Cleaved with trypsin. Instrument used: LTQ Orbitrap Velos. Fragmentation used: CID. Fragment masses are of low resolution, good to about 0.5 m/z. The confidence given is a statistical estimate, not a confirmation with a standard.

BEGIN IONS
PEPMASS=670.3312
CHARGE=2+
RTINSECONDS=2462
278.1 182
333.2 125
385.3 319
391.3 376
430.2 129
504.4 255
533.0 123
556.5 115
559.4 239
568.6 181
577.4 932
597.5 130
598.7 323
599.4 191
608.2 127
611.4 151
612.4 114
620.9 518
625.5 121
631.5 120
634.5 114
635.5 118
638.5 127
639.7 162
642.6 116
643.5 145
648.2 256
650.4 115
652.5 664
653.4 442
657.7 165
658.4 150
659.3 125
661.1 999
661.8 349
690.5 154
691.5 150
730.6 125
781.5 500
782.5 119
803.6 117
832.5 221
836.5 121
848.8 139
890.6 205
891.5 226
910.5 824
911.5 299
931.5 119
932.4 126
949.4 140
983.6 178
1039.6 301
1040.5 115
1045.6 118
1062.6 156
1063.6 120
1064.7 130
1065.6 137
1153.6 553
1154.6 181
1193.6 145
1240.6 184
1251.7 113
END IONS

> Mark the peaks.
661.1 p-18^2+, 577.4 y9^2+, 910.5 y7, 1153.6 y9, 620.9 y10^2+, 781.5 y6, 391.3 y3, 1039.6 y8, 911.5 y7 isotope, 504.4 y4, 559.4 b5, 1240.6 y10, 278.1 y2, 1154.6 y9 isotope, 1062.6 b9, 1193.6 b10, 949.4 b8, 430.2 b4, 932.4 b8-17, 836.5 b7, 1063.6 b9 isotope, 782.5 y6 isotope, 931.5 b8-18, 1045.6 b9-17, 650.4 y5-17, 1040.5 y8 isotope

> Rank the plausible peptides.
{"VSNEENYLLMK": "99%"}

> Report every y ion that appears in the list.
y2, y3, y4, y6, y7, y8, y9 and y10.

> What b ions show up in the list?
b4, b5, b7, b8, b9 and b10.

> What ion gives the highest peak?
The peak at m/z 661.1 is p-18^2+: the whole peptide after loss of water.